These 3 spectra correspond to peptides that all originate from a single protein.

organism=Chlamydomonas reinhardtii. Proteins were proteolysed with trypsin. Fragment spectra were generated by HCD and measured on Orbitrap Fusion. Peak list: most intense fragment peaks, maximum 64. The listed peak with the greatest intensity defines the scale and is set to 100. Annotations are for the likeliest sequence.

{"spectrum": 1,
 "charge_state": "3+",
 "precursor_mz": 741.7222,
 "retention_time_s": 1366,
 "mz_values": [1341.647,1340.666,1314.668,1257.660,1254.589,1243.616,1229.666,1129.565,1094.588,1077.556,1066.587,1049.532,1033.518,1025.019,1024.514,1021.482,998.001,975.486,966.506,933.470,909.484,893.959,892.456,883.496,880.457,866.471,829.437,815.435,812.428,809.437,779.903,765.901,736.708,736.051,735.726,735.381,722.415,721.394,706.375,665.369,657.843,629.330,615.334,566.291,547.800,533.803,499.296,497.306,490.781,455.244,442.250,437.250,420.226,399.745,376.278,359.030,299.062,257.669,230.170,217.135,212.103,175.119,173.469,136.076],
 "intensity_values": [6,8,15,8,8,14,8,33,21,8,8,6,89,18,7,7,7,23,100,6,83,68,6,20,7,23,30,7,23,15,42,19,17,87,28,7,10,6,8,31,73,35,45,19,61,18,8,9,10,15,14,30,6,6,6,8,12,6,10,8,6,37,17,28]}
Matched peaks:
- 136.076: immonium Y
- 175.119: y1
- 212.103: int(PN)
- 230.170: intact tag
- 257.669: b2(2+)
- 420.226: y3-NH3
- 437.250: y3
- 442.250: b7(2+)
- 455.244: y7(2+)
- 490.781: b8(2+)
- 497.306: b2-NH3
- 547.800: b9(2+)
- 566.291: y4
- 629.330: b10(2+)
- 657.843: b11(2+)
- 665.369: y5
- 706.375: b12(2+)
- 722.415: b5-NH3
- 735.726: parent-H2O(3+)
- 736.051: parent-NH3(3+)
- 779.903: b13(2+)
- 809.437: b6-NH3
- 812.428: y6
- 829.437: b14(2+)
- 866.471: b7-NH3
- 883.496: b7
- 892.456: y7-NH3
- 893.959: b15(2+)
- 909.484: y7
- 933.470: y17(2+)
- 966.506: y8
- 975.486: b16(2+)
- 1025.019: b17(2+)
- 1077.556: b9-NH3
- 1094.588: b9
- 1129.565: y9
- 1229.666: a10
- 1243.616: y10
- 1257.660: b10
- 1314.668: b11
- 1340.666: y11
Candidates, best first:
- [TMT6plex]-QRPAGSGPNYGPFVEYVR 99%

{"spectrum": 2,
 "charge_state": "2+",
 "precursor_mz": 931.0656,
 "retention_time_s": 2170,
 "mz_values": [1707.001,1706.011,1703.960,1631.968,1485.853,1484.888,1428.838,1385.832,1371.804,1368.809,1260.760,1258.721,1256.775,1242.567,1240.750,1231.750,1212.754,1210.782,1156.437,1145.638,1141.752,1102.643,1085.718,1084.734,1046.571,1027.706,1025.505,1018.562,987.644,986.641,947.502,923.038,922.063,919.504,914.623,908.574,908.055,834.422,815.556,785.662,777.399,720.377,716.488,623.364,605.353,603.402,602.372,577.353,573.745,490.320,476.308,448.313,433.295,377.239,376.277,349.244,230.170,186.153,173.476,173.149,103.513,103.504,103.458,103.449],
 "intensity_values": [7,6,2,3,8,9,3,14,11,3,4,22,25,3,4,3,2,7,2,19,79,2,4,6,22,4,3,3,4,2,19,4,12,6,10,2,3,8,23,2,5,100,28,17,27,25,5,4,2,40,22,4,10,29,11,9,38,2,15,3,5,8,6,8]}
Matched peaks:
- 230.170: intact tag
- 349.244: a1
- 376.277: y1
- 377.239: b1
- 433.295: y2
- 448.313: a2
- 476.308: b2
- 490.320: y3
- 577.353: a3
- 603.402: y4
- 605.353: b3
- 716.488: y5
- 720.377: b4
- 777.399: b5
- 815.556: y6
- 834.422: b6
- 914.623: y7
- 919.504: a7
- 922.063: parent-H2O(2+)
- 947.502: b7
- 1027.706: y8
- 1046.571: b8
- 1084.734: y9
- 1141.752: y10
- 1145.638: b9
- 1256.775: y11
- 1258.721: b10
- 1368.809: y12-NH3
- 1371.804: b11
- 1385.832: y12
- 1428.838: b12
- 1484.888: y13
- 1485.853: b13
Candidates, best first:
- [TMT6plex]-FVEN[Deamidated]GGLVVLLGGK[TMT6plex] 99%

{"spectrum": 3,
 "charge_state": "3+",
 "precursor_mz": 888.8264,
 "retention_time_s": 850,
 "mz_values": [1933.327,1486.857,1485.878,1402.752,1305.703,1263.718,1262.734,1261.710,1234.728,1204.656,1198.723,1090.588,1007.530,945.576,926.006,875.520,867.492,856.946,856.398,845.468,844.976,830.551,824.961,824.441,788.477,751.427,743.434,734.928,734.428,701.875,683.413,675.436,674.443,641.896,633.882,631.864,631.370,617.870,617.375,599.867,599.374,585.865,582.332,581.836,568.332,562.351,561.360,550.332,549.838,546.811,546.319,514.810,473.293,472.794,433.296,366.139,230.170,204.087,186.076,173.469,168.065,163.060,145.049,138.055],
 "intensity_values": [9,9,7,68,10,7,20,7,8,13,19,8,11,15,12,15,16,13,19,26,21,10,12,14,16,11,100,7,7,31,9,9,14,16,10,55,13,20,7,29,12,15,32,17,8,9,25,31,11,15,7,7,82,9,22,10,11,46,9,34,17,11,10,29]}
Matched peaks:
- 230.170: intact tag
- 433.296: y2
- 473.293: b5(2+)
- 546.811: b6(2+)
- 561.360: y3
- 582.332: b7(2+)
- 631.864: b8(2+)
- 674.443: y4
- 701.875: y12(2+)
- 751.427: y13(2+)
- 788.477: y5
- 830.551: b4
- 867.492: parent-CH4SO(3+)
- 875.520: y6
- 945.576: b5
- 1090.588: y8
- 1198.723: b8-CH4SO
- 1204.656: y10
- 1234.728: a8
- 1262.734: b8
- 1305.703: y11
- 1402.752: y12
Candidates, best first:
- [TMT6plex]-K[TMT6plex]SGVN[Deamidated]M[Oxidation]AVPTGGSQSNIQGK[TMT6plex] 99%

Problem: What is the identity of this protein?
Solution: Uncharacterized protein (CHLRE_02g077850v5, A0A2K3E0A7).

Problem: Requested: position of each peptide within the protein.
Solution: FVENGGLVVLLGGK (87-100), KSGVNMAVPTGGSQSNIQGK (711-730), QRPAGSGPNYGPFVEYVR (744-761).

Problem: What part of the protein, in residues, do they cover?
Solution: Residues covered: 52; residues in the protein: 783; coverage: 7%.